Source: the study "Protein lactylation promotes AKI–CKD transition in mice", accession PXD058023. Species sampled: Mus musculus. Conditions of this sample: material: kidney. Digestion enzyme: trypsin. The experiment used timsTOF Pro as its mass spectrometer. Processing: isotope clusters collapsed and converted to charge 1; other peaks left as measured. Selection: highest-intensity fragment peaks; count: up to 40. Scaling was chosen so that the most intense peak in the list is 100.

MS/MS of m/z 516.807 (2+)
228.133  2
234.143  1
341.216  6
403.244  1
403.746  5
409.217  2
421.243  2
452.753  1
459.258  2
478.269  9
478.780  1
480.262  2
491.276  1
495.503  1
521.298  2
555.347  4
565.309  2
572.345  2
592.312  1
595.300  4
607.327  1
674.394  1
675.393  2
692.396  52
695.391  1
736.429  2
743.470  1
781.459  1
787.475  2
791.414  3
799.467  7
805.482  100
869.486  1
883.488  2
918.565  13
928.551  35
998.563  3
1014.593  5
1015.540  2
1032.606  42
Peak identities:
mz,ion
234.143,y2 +SK
478.269,y4 +ML
692.396,y5 +K[hydroxyisobutyryl]
805.482,y6 +L
403.244,y6++
918.565,y7 +L
228.133,b2 +NL
341.216,b3 +L
555.347,b4 +K[hydroxyisobutyryl]
799.467,b6 +ML
787.475,y6-H2O
781.459,b6-H2O
1032.606,precursor
459.258,int LK[hydroxyisobutyryl]M
572.345,int LLK[hydroxyisobutyryl]M
Putative peptide: NLLK[hydroxyisobutyryl]MLSK
Estimated probability: 90%
Other candidates: none close
Modified residues: hydroxyisobutyrylation on K4
Molecular formula: C46H85N11O13S
Theoretical neutral mass: 1031.6049 Da
Cleavages seen: 5 of 7
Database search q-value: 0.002
Protein: Methylglutaconyl-CoA hydratase, mitochondrial (Auh, Q9JLZ3)
Location: 81-88
Measured neutral mass: 1031.599 Da